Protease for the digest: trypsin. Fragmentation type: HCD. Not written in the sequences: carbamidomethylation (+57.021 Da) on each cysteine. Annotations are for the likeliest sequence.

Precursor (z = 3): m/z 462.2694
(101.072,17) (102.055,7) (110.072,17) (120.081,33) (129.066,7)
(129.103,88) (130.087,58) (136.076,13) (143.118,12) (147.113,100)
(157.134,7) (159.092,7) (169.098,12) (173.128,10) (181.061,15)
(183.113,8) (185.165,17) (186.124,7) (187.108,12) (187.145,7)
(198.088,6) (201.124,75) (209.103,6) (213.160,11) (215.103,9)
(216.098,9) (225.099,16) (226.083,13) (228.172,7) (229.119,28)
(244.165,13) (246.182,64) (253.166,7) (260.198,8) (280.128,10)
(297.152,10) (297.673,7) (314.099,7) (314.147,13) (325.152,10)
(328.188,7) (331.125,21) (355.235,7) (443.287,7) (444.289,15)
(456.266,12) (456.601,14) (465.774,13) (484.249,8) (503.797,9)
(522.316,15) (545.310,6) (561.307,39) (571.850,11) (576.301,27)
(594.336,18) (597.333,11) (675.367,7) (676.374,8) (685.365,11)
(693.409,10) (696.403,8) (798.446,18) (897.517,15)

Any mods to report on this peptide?
No, there is none to report.

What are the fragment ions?
147.11 = y1 +K, 246.18 = y2 +V, 576.30 = y5 +SQD, 675.37 = y6 +V, 465.77 = y8^2 +RV, 522.32 = y9^2 +L, 571.85 = y10^2 +V, 129.10 = y1-18, 130.09 = y1-17, 228.17 = y2-18, 225.10 = b2-18, 226.08 = b2-17, 325.15 = b3-17, 594.34 = b5-17, 297.67 = b5-17^2, 693.41 = b6-17, 503.80 = b9-18^2, 561.31 = b10-18^2, 101.07 = a1, 456.27 = precursor-18^3, 169.10 = int. VS-18, 185.17 = int. VL-28, 187.11 = int. VS, 198.09 = int. SQ-18, 213.16 = int. VL, 215.10 = int. DV, 216.10 = int. SQ, 331.13 = int. SQD, 456.60 = precursor-18^3 iso1

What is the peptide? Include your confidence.
#1 QNVLRVVSQDVK | confident

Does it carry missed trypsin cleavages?
After R5; 1 in total.

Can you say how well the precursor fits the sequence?
Error in ppm: +2.1 (calculated m/z 462.2684).

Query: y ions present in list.
y1, y2, y5, y6, y8, y9 and y10.